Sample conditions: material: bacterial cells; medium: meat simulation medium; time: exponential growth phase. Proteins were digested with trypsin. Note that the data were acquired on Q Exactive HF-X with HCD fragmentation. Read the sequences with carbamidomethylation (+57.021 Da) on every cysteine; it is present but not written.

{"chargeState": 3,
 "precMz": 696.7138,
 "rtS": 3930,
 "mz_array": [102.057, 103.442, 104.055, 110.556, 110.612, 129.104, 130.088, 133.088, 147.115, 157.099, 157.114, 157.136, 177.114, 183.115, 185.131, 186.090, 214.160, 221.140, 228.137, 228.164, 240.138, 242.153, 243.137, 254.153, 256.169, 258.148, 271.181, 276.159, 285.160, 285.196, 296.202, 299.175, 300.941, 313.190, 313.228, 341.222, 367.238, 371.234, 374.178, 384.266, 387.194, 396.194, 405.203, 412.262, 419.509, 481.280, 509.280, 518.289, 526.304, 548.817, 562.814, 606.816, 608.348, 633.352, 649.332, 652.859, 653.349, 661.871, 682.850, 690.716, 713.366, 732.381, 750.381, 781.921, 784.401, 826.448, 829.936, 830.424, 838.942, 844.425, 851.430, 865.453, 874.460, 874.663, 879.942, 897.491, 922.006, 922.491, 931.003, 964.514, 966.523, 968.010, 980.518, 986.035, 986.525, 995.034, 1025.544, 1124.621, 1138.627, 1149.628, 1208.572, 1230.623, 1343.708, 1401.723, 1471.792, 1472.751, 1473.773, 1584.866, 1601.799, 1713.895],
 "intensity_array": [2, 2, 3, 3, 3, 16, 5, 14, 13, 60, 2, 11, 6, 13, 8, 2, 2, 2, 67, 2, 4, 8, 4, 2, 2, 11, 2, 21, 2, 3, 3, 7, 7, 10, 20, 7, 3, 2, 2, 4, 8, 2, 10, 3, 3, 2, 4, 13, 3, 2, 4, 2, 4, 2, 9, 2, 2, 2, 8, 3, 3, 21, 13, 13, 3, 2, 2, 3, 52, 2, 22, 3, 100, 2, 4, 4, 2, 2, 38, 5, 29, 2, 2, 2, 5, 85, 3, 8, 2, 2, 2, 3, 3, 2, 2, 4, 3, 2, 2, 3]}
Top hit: VGALANVVRDEITTMLEEK, firm
Molecular formula: C89H154N24O31S
Calculated mass: 2087.0933 Da
Error: +12.6 ppm
Protein: Phenylalanine--tRNA ligase alpha subunit (pheS, A0AAW8RBE6)
Residues: 59-77
Measured neutral mass: 2087.120 Da
Residues the ladder does not order: R9-E11
Peak assignments: immonium E at 102.06, immonium M at 104.06, a2 at 129.10, y1-NH3 at 130.09, y1 at 147.12, b2 at 157.10, internal AL-CO at 157.14, internal AL at 185.13, internal AN at 186.09, b3 at 228.14, internal GAL at 242.15, internal EI at 243.14, internal ALA at 256.17, y2-H2O at 258.15, y2 at 276.16, internal ANV at 285.16, internal LAN at 299.18, internal NVV at 313.19, a4 at 313.23, b4 at 341.22, internal MLE at 374.18, a5 at 384.27, y3-H2O at 387.19, y3 at 405.20, b5 at 412.26, b6-NH3 at 509.28, y4 at 518.29, b6 at 526.30, b11²⁺ at 562.81, b7-NH3 at 608.35, y5 at 649.33, y11²⁺ at 682.85, precursor-H2O³⁺ at 690.72, y12²⁺ at 732.38, y6 at 750.38, y13²⁺ at 781.92, y14-H2O²⁺ at 829.94, y14-NH3²⁺ at 830.42, y14²⁺ at 838.94, y7 at 851.43, y15-H2O²⁺ at 865.45, y15²⁺ at 874.46, y16-H2O²⁺ at 922.01, y16-NH3²⁺ at 922.49, y16²⁺ at 931.00, y8 at 964.51, y17²⁺ at 966.52, y18-H2O²⁺ at 986.04, y18-NH3²⁺ at 986.53, y18²⁺ at 995.03, b11 at 1124.62